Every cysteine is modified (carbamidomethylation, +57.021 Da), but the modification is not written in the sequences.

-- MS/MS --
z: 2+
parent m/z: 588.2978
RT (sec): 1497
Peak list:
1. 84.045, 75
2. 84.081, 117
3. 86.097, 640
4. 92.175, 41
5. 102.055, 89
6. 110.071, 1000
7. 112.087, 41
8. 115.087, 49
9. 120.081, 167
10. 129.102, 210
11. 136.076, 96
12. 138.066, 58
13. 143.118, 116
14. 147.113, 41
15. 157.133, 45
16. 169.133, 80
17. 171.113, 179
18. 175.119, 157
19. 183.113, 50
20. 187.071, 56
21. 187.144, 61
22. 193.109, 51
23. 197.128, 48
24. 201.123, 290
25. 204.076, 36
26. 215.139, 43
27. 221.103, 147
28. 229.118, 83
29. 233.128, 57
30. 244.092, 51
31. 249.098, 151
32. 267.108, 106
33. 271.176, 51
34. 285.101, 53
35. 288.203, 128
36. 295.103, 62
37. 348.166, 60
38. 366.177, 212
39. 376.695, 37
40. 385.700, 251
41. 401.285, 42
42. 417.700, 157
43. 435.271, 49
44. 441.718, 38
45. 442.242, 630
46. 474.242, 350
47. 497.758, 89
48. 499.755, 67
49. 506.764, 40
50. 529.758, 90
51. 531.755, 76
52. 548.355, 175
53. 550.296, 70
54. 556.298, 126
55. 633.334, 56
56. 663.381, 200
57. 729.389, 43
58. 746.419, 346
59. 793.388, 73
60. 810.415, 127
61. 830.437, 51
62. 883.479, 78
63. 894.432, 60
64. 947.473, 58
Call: VEHM[Oxidation]DFIRI
Confidence in the match: 0.99
Modifications: oxidation on M4 | Elemental formula: C52H82N14O15S | Bond coverage: 6 of 8 | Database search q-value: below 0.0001 | From protein: Large ribosomal subunit protein bL25 (rplY, B6EI32) | Residues: 84-92 | Protein's organism: Aliivibrio salmonicida
Fragment annotation: {"y2": 288.203, "y3": 401.285, "y4": 548.355, "y5": 663.381, "y6": 810.415, "y7": 947.473, "y7++": 474.242, "b2": 229.118, "b3": 366.177, "y2-NH3": 271.176, "y6-CH4SO": 746.419, "y6-NH3": 793.388, "y7-CH4SO": 883.479, "y7-CH4SO++": 442.242, "y8-H2O++": 529.758, "b3-H2O": 348.166, "a2": 201.123, "precursor-CH4SO++": 556.298, "internal EH-H2O": 249.098, "internal EH": 267.108, "internal HM[Oxidation]": 285.101, "imm E-H2O": 84.045, "imm L/I": 86.097, "imm E": 102.055, "imm H": 110.071, "imm R-NH3": 112.087, "imm F": 120.081}

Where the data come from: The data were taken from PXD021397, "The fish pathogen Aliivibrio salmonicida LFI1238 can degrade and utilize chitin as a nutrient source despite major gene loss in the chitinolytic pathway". Source organism: Aliivibrio salmonicida LFI1238. The sample: strain: LFI1238; medium: minimal medium with 1% beta-chitin as sole carbon source; time: mid-exponential phase. enzyme=trypsin. Fragmentation was carried out by HCD, with Q Exactive as the instrument.